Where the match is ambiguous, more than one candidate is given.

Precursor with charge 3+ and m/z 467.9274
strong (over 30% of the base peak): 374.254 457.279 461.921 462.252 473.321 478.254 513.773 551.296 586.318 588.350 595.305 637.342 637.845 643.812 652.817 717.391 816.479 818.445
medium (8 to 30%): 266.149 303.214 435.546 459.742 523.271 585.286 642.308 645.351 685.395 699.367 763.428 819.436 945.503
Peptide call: KTAGVEVEDVAKR
Estimated confidence: 0.99
Modifications: none; Calculated mass: 1400.7623 Da; Cleavages seen: 9 of 12; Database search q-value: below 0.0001; From protein: Glycine dehydrogenase (decarboxylating) (gcvP, Q1D7X2); Protein positions: 826-838; Neutral mass: 1400.760 Da
Peaks accounted for:
y2+ 303.214
y3+ 374.254
b5+ 457.279
precursor-H2O+++ 461.921
precursor-NH3+++ 462.252
y4+ 473.321
y10++ 551.296
b6+ 586.318
y5+ 588.350
y12++ 637.342
y12++ isotope 637.845
b7+ 685.395
y6-H2O+ 699.367
y6+ 717.391
y8+ 945.503

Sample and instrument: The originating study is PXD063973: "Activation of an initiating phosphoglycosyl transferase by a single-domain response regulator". Organism(s): Myxococcus xanthus DK 1622. Sample details: strain: DK1622 background; material: cells. Digest: trypsin. Fragmentation was carried out by HCD, with Orbitrap Exploris 480 as the instrument.